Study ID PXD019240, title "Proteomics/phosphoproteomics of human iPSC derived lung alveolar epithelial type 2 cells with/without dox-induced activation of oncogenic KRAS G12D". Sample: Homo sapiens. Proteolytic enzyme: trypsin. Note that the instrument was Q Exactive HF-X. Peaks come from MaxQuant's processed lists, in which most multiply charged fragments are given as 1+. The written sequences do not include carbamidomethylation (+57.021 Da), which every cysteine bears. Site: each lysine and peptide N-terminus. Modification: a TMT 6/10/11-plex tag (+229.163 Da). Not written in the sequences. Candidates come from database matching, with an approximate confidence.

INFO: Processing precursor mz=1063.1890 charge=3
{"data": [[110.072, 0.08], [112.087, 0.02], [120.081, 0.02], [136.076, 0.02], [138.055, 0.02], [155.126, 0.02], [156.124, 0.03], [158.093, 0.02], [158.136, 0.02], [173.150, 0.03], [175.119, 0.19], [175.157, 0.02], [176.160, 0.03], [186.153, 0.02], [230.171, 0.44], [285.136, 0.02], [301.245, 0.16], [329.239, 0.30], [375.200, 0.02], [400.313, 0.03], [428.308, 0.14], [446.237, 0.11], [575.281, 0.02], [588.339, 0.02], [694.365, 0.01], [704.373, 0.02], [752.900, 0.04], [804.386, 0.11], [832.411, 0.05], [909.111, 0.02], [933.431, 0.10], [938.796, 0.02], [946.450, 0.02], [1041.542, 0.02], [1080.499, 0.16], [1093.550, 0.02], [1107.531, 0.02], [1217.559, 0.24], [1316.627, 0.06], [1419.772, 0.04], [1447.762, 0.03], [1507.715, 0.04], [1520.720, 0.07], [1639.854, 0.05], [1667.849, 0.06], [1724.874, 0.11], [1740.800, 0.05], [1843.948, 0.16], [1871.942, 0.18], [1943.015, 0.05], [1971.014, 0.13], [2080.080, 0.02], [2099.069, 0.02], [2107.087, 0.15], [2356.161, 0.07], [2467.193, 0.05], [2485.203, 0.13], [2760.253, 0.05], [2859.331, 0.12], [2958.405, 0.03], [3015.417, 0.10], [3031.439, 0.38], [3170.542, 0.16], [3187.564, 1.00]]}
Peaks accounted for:
m/z 175.119: y1 +R
m/z 375.200: y3 +AE
m/z 446.237: y4 +A
m/z 575.281: y5 +E
m/z 804.386: y7 +TQ
m/z 933.431: y8 +E
m/z 1080.499: y9 +F
m/z 1217.559: y10 +H
m/z 1316.627: y11 +V
m/z 1520.720: y13 +GF
m/z 1740.800: y15 +GY
m/z 2356.161: y19
m/z 2760.253: y22 +CDE
m/z 2859.331: y23 +V
m/z 329.239: b1 +V
m/z 428.308: b2 +V
m/z 588.339: b3 +C
m/z 832.411: b5 +DE
m/z 946.450: b6 +N
m/z 1447.762: b9 +GSK
m/z 752.900: b10^2 +G
m/z 1667.849: b11 +Y
m/z 1724.874: b12 +G
m/z 1871.942: b13 +F
m/z 1971.014: b14 +V
m/z 158.093: y1-NH3
m/z 301.245: a1
m/z 400.313: a2
m/z 1419.772: a9
m/z 1639.854: a11
m/z 1843.948: a13
m/z 1943.015: a14
m/z 3187.564: precursor
m/z 285.136: HF internal
m/z 110.072: imm H
m/z 112.087: imm R-NH3
m/z 120.081: imm F
m/z 136.076: imm Y
m/z 230.171: whole tag
Best hit: VVCDENGSKGYGFVHFETQEAAER (confidence 99%)
Modifications: only the fixed ones | Chemical formula: C133[13C]8H213N35[15N]2O45S | Calculated mass: 3186.5446 Da | Error: +0.2 ppm | Bond coverage: 18 of 23 | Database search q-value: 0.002 | From protein: Polyadenylate-binding protein 1 (PABPC1, P11940) | Location: 130-153 | Protein's organism: Homo sapiens | Stretches of unproven order: D4-E5, G7-K9, T18-Q19, A22-E23